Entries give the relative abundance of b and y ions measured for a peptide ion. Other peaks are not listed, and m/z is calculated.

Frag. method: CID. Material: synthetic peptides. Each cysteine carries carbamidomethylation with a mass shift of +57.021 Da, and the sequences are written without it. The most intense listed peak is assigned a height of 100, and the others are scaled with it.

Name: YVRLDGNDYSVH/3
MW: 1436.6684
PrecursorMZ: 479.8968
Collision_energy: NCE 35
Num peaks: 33
156.077 19 y_1+
210.124 1 b_3++
253.124 10 y_4++
255.145 18 y_2+
263.139 16 b_2+
266.666 3 b_4++
310.637 9 y_5++
324.179 20 b_5++
342.177 40 y_3+
352.690 6 b_6++
367.659 10 y_6++
396.170 7 y_7++
409.711 13 b_7++
419.240 11 b_3+
453.683 15 y_8++
467.225 34 b_8++
505.241 45 y_4+
510.225 22 y_9++
532.324 15 b_4+
548.757 5 b_9++
588.276 100 y_10++
620.267 32 y_5+
637.810 35 y_11++
641.807 15 b_11++
647.351 8 b_5+
704.373 14 b_6+
734.310 5 y_6+
791.332 10 y_7+
818.416 6 b_7+
906.359 1 y_8+
933.442 5 b_8+
1019.443 1 y_9+
1183.538 1 b_10+

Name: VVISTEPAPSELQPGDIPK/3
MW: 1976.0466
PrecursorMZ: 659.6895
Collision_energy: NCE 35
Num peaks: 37
199.144 2 b_2+
236.642 1 y_4++
244.166 13 y_2+
265.153 1 y_5++
312.228 6 b_3+
313.679 13 y_6++
357.250 4 y_3+
377.708 3 y_7++
399.260 2 b_4+
434.250 5 y_8++
472.277 2 y_4+
498.772 2 y_9++
500.308 1 b_5+
529.298 6 y_5+
542.288 2 y_10++
590.814 10 y_11++
626.333 100 y_12++
626.351 100 y_6+
629.350 8 b_6+
674.859 3 y_13++
726.403 1 b_7+
739.380 2 y_14++
754.409 20 y_7+
833.420 3 y_16++
867.493 38 y_8+
889.962 2 y_17++
894.493 1 b_9+
939.496 2 y_18++
981.525 1 b_10+
996.536 1 y_9+
1083.568 1 y_10+
1110.568 5 b_11+
1180.621 1 y_11+
1223.652 2 b_12+
1348.711 1 y_13+
1351.710 3 b_13+
1448.763 1 b_14+

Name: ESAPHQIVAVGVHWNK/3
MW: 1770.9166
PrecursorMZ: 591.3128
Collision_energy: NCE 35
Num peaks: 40
217.082 2 b_2+
224.121 3 y_3++
261.156 10 y_2+
288.119 9 b_3+
292.651 14 y_4++
325.648 1 b_6++
342.185 5 y_5++
370.696 28 y_6++
385.172 2 b_4+
420.230 34 y_7++
431.725 3 b_8++
447.235 37 y_3+
455.748 22 y_8++
467.243 8 b_9++
505.283 13 y_9++
516.777 4 b_10++
545.288 5 b_11++
561.825 17 y_10++
584.294 47 y_4+
594.822 2 b_12++
625.854 11 y_11++
650.289 3 b_6+
663.352 11 b_13++
683.362 25 y_5+
694.383 14 y_12++
740.384 100 y_6+
742.910 94 y_13++
756.391 6 b_14++
763.373 4 b_7+
778.428 25 y_14++
813.413 42 b_15++
821.944 11 y_15++
839.452 30 y_7+
862.442 7 b_8+
910.489 38 y_8+
933.479 8 b_9+
1009.558 2 y_9+
1032.547 4 b_10+
1089.569 3 b_11+
1188.637 1 b_12+

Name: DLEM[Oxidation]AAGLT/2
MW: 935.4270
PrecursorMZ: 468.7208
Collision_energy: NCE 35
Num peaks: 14
229.118 13 b_2+
233.150 4 y_2+
290.171 24 y_3+
358.161 6 b_3+
361.208 12 y_4+
432.245 19 y_5+
505.196 17 b_4+
576.233 16 b_5+
579.281 12 y_6+
647.271 91 b_6+
704.292 12 b_7+
708.323 10 y_7+
817.376 100 b_8+
821.407 1 y_8+

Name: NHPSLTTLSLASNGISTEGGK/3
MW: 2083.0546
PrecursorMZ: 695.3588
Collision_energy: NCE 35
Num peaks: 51
204.134 1 y_2+
218.601 1 b_4++
246.127 1 y_5++
252.109 3 b_2+
261.156 12 y_3+
275.143 1 b_5++
349.162 1 b_3+
376.190 1 b_7++
390.198 9 y_4+
431.717 1 y_9++
432.732 3 b_8++
436.194 1 b_4+
475.233 3 y_10++
476.248 10 b_9++
491.246 22 y_5+
510.751 6 y_11++
532.790 12 b_10++
549.278 3 b_5+
567.293 4 y_12++
568.309 85 b_11++
578.278 88 y_6+
610.810 3 y_13++
611.825 37 b_12++
650.326 3 b_6+
667.352 2 y_14++
668.846 24 b_13++
691.362 1 y_7+
717.875 1 y_15++
748.384 42 y_8+
751.373 4 b_7+
753.899 100 b_15++
768.399 1 y_16++
797.415 33 b_16++
824.941 1 y_17++
847.939 14 b_17++
862.427 25 y_9+
864.457 10 b_8+
868.457 1 y_18++
912.460 50 b_18++
916.984 4 y_19++
940.971 23 b_19++
949.458 45 y_10+
951.489 12 b_9+
985.513 2 y_20++
1020.496 24 y_11+
1064.573 5 b_10+
1133.580 2 y_12+
1135.611 4 b_11+
1220.612 2 y_13+
1222.643 2 b_12+
1393.707 1 b_14+

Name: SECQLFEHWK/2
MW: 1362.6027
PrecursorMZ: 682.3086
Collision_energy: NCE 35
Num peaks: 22
217.082 3 b_2+
333.192 25 y_2+
377.113 9 b_3+
430.227 1 y_6++
470.251 32 y_3+
494.256 3 y_7++
505.171 8 b_4+
516.216 2 b_8++
574.271 100 y_8++
599.294 31 y_4+
609.256 3 b_9++
618.255 22 b_5+
638.793 11 y_9++
746.362 70 y_5+
765.324 6 b_6+
859.446 42 y_6+
894.366 9 b_7+
987.505 23 y_7+
1031.425 37 b_8+
1147.535 20 y_8+
1217.504 22 b_9+
1276.578 1 y_9+

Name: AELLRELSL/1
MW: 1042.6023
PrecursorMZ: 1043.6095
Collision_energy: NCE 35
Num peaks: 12
314.171 4 b_3+
332.218 1 y_3+
427.255 2 b_4+
461.261 1 y_4+
583.356 17 b_5+
617.362 5 y_5+
712.399 14 b_6+
730.446 13 y_6+
825.483 13 b_7+
843.530 100 y_7+
912.515 26 b_8+
972.572 1 y_8+

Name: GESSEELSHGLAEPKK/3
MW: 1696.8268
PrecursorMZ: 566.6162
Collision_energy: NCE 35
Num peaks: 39
186.634 1 y_3++
187.071 9 b_2+
251.155 1 y_4++
274.103 2 b_3+
275.208 1 y_2+
286.674 1 y_5++
343.216 2 y_6++
361.135 1 b_4+
371.727 1 y_7++
372.261 5 y_3+
478.701 1 b_9++
483.772 7 y_9++
490.178 1 b_5+
501.303 2 y_4+
507.212 1 b_10++
540.314 9 y_10++
572.340 4 y_5+
599.273 1 b_12++
604.835 14 y_11++
619.221 1 b_6+
663.794 2 b_13++
669.357 17 y_12++
685.424 1 y_6+
712.873 24 y_13++
732.305 5 b_7+
742.446 2 y_7+
756.389 100 y_14++
776.368 3 b_15++
819.337 1 b_8+
820.910 1 y_15++
879.505 1 y_8+
956.396 1 b_9+
966.537 1 y_9+
1013.417 1 b_10+
1079.621 1 y_10+
1126.501 1 b_11+
1197.538 1 b_12+
1208.663 1 y_11+
1326.581 1 b_13+

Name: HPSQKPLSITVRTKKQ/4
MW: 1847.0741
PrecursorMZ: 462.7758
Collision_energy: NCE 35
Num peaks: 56
135.094 1 y_3+++
138.089 1 y_2++
147.076 3 y_1+
168.776 1 y_4+++
220.810 1 y_5+++
225.791 1 b_6+++
235.119 11 b_2+
252.661 1 y_4++
263.485 1 b_7+++
275.171 2 y_2+
287.515 1 y_7+++
289.656 1 b_5++
292.496 1 b_8+++
322.151 1 b_3+
325.210 1 y_8+++
330.191 1 b_9+++
338.182 1 b_6++
354.221 1 y_9+++
380.245 1 y_6++
394.724 2 b_7++
396.896 1 b_11+++
403.266 1 y_3+
424.266 49 y_11+++
430.769 1 y_7++
438.240 1 b_8++
450.210 4 b_4+
466.965 1 y_12+++
487.311 2 y_8++
494.782 1 b_9++
504.314 2 y_4+
509.651 1 y_13+++
525.311 2 b_14+++
530.827 20 y_9++
545.306 1 b_10++
568.009 18 b_15+++
571.012 100 y_15+++
578.305 3 b_5+
587.369 10 y_10++
635.896 53 y_11++
660.415 1 y_5+
672.891 1 b_12++
675.357 1 b_6+
699.943 2 y_12++
723.415 1 b_13++
759.484 1 y_6+
763.972 1 y_13++
787.462 1 b_14++
788.441 1 b_7+
807.489 1 y_14++
851.510 1 b_15++
856.015 1 y_15++
860.531 1 y_7+
973.615 1 y_8+
988.557 1 b_9+
1060.647 1 y_9+
1173.731 1 y_10+

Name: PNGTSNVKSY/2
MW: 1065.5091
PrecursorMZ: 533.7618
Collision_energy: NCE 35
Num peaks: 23
182.081 21 y_1+
212.103 27 b_2+
269.113 76 y_2+
269.124 76 b_3+
349.179 1 y_6++
370.172 11 b_4+
397.208 50 y_3+
399.703 3 y_7++
399.709 3 b_8++
428.214 1 y_8++
443.225 51 b_9++
457.204 3 b_5+
485.235 4 y_9++
496.277 15 y_4+
571.247 8 b_6+
610.320 13 y_5+
670.315 46 b_7+
697.352 35 y_6+
798.399 100 y_7+
798.410 100 b_8+
855.421 62 y_8+
885.442 5 b_9+
969.464 25 y_9+

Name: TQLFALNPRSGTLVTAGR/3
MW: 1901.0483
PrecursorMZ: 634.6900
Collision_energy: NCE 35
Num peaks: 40
230.114 10 b_2+
232.140 1 y_2+
252.150 1 y_5++
303.178 1 y_3+
308.692 1 y_6++
343.198 6 b_3+
359.216 1 y_7++
404.225 1 y_4+
431.243 1 y_9++
490.266 2 b_4+
503.294 1 y_5+
509.294 1 y_10++
521.296 1 b_9++
557.820 12 y_11++
561.303 2 b_5+
593.322 1 b_11++
614.841 15 y_12++
616.378 7 y_6+
643.846 1 b_12++
671.383 15 y_13++
674.387 2 b_6+
700.388 1 b_13++
706.902 22 y_14++
717.425 1 y_7+
749.922 1 b_14++
774.447 1 y_8+
780.436 58 y_15++
788.430 2 b_7+
800.446 1 b_15++
835.965 1 b_16++
836.978 100 y_16++
861.479 1 y_9+
864.476 1 b_17++
885.483 1 b_8+
901.008 1 y_17++
1017.580 1 y_10+
1041.584 1 b_9+
1114.633 1 y_11+
1185.637 1 b_11+
1286.685 1 b_12+

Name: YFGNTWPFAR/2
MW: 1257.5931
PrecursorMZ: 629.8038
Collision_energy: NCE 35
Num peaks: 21
175.119 1 y_1+
246.156 2 y_2+
311.139 23 b_2+
368.160 6 b_3+
389.206 1 y_6++
393.224 4 y_3+
446.227 1 y_7++
474.738 1 y_8++
482.203 10 b_4+
490.277 100 y_4+
548.272 13 y_9++
583.251 13 b_5+
676.357 50 y_5+
769.330 21 b_6+
777.404 23 y_6+
866.383 2 b_7+
891.447 11 y_7+
948.469 89 y_8+
1013.452 1 b_8+
1084.489 3 b_9+
1095.537 3 y_9+

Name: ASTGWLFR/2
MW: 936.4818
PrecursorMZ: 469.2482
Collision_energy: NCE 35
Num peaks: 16
159.076 17 b_2+
175.119 16 y_1+
260.124 7 b_3+
311.179 2 y_4++
317.146 10 b_4+
322.187 52 y_2+
390.214 100 y_6++
433.730 26 y_7++
435.271 66 y_3+
503.225 26 b_5+
616.309 25 b_6+
621.351 42 y_4+
678.372 79 y_5+
763.377 14 b_7+
779.420 73 y_6+
866.452 3 y_7+